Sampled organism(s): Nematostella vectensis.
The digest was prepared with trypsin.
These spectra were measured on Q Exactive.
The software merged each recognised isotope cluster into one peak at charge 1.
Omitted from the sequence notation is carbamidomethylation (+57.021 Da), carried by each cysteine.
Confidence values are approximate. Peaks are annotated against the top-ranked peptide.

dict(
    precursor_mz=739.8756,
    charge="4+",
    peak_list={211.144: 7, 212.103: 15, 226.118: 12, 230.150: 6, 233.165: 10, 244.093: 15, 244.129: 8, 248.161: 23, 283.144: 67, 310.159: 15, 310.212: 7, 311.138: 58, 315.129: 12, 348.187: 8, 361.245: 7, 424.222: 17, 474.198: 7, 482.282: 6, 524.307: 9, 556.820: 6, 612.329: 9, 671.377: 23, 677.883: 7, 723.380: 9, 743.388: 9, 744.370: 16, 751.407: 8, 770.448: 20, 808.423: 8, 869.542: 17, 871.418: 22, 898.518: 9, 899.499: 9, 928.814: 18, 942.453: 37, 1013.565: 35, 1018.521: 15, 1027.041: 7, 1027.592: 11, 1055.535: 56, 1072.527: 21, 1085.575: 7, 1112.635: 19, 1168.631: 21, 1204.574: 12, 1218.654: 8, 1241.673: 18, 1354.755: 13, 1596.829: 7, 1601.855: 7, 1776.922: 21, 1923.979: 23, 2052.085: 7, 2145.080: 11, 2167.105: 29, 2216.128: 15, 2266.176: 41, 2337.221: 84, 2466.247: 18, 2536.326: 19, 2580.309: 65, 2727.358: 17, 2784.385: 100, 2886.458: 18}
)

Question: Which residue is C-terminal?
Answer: K = lysine.

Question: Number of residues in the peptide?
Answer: Length: 25 residues.

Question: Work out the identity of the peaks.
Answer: {"b3-H2O": 212.103, "y2-H2O": 230.150, "internal NE": 244.093, "internal DK": 244.129, "y2": 248.161, "internal FY-CO": 283.144, "internal FY": 311.138, "internal NEA": 315.129, "y3": 361.245, "internal FYI": 424.222, "b5-NH3": 474.198, "y4": 524.307, "y9 2+": 556.820, "y10-H2O 2+": 612.329, "y5": 671.377, "y11 2+": 677.883, "y6": 770.448, "y23 3+": 928.814, "y8": 1013.565, "y9": 1112.635, "y10": 1241.673, "y11": 1354.755, "y13-NH3": 1596.829, "y14": 1776.922, "y15": 1923.979, "y16": 2052.085, "y17": 2167.105, "y18": 2266.176, "y19": 2337.221, "y20": 2466.247, "y21": 2580.309, "y22": 2727.358, "y23": 2784.385}

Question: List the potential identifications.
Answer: {"ATGFNEAVDKFYQMLEVDKVFYITK": "near certain, 99%"}

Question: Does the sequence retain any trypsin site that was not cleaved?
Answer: It contains 2, located after K10 and K19.